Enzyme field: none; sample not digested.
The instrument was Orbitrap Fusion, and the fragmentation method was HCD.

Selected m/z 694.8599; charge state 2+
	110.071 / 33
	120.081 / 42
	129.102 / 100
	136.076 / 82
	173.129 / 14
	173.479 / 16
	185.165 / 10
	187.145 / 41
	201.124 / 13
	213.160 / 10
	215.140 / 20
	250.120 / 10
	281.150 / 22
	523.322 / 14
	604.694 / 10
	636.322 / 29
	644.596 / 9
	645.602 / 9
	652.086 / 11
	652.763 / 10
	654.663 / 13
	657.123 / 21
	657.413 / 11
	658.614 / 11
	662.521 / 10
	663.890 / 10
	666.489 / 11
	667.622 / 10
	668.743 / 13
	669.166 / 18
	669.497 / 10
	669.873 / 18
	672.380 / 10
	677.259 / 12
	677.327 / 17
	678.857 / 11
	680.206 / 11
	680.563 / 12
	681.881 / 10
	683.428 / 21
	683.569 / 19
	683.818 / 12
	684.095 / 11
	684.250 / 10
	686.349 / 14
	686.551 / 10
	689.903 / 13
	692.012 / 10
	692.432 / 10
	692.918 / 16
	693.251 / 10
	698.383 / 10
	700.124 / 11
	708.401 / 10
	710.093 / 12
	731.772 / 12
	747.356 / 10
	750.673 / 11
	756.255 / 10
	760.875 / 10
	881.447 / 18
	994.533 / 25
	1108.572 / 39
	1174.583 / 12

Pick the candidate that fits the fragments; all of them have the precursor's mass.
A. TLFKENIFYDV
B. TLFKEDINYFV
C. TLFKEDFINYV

C: TLFKEDFINYV.

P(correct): 0.98
Peak annotations: 120.081 is Imm-F, 136.076 is Imm-Y, 187.145 is a2, 215.140 is b2, 281.150 is y2, 636.322 is b10^2+, 686.349 is precursor-NH3^2+, 881.447 is b7, 994.533 is b8, 1108.572 is b9, 1174.583 is y9